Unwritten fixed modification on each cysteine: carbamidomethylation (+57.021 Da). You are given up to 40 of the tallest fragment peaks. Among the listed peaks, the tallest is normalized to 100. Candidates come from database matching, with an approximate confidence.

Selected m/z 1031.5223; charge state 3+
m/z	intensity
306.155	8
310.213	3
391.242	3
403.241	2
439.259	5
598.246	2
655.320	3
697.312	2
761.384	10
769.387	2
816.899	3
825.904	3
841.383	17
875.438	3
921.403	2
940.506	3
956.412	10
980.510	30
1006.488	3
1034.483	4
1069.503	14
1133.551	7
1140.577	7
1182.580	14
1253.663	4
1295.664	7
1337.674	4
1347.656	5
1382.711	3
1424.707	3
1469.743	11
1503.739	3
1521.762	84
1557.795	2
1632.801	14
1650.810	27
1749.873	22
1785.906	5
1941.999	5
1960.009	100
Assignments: 655.320 is y5, 841.383 is y7, 956.412 is y8, 1069.503 is y9, 1182.580 is y10, 1295.664 is y11, 1424.707 is y12, 1521.762 is y13, 761.384 is y13^2+, 1650.810 is y14, 825.904 is y14^2+, 1749.873 is y15, 875.438 is y15^2+, 1960.009 is y17, 980.510 is y17^2+, 1337.674 is y24^2+, 921.403 is b9, 1034.483 is b10, 1133.551 is b11, 1503.739 is y13-H2O, 1632.801 is y14-H2O, 816.899 is y14-H2O^2+, 1941.999 is y17-H2O, 1006.488 is a10, 310.213 is internal LVP, 439.259 is internal PIVE
Rank 1: YAAIS[Formyl]QDSGLVPIVEPEILLDGEHDIDR (0.45) / YAAISQDS[Formyl]GLVPIVEPEILLDGEHDIDR (0.40)
Positional isomers that this scan does not fully resolve.
Precursor neutral mass: 3091.545 Da

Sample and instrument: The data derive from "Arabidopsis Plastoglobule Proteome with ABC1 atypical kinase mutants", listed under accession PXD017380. Sample species: Arabidopsis thaliana. The sample: strain: Col-0; time: 2.5 weeks growth; medium: soil, 16 hour photoperiod. enzyme=trypsin. MS/MS acquired on Q Exactive.